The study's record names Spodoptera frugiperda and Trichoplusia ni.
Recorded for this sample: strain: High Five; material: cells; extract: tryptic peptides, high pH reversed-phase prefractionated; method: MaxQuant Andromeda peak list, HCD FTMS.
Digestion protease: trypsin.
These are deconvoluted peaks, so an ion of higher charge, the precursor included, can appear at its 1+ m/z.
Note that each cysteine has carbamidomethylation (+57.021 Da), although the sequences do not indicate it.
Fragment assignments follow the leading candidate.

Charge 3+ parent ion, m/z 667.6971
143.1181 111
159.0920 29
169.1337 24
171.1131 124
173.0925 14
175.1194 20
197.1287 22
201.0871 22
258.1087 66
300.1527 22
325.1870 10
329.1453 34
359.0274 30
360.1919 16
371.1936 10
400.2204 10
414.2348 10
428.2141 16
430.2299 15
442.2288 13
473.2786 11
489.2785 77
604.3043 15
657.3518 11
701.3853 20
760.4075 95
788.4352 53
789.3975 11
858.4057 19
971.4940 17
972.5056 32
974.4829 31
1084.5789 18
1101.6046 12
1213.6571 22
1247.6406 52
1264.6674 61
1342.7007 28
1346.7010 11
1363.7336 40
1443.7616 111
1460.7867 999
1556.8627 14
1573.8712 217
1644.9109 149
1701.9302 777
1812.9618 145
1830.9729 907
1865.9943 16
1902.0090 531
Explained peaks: 175.1194 -> y1 +R, 489.2785 -> y4 +VQS, 604.3043 -> y5 +D, 760.4075 -> y6 +R, 1101.6046 -> y9 +LLD, 1264.6674 -> y10 +Y, 1363.7336 -> y11 +V, 1460.7867 -> y12 +P, 1573.8712 -> y13 +L, 1644.9109 -> y14 +A, 1701.9302 -> y15 +G, 1830.9729 -> y16 +E, 1902.0090 -> y17 +A, 171.1131 -> b2 +VA, 300.1527 -> b3 +E, 428.2141 -> b5 +GA, 858.4057 -> y7-NH3, 971.4940 -> y8-NH3, 1084.5789 -> y9-NH3, 1247.6406 -> y10-NH3, 1346.7010 -> y11-NH3, 1443.7616 -> y12-NH3, 1812.9618 -> y16-H2O, 143.1181 -> a2, 400.2204 -> a5, 169.1337 -> int(PV-CO), 173.0925 -> int(AE-CO), 197.1287 -> int(PV), 201.0871 -> int(AE), 258.1087 -> int(AEG), 329.1453 -> int(AEGA), 360.1919 -> int(PVY), 371.1936 -> int(EGAL), 473.2786 -> int(LPVY), 701.3853 -> int(PVYLLD)
Peptide call: VAEGALPVYLLDRDVQSR (prob. 0.99)
PTMs: none
Chemical formula: C88H145N25O28
Theoretical neutral mass: 2000.0691 Da
Explained intensity: 94%
Bond coverage: 13 of 17
Neutral mass: 2000.069 Da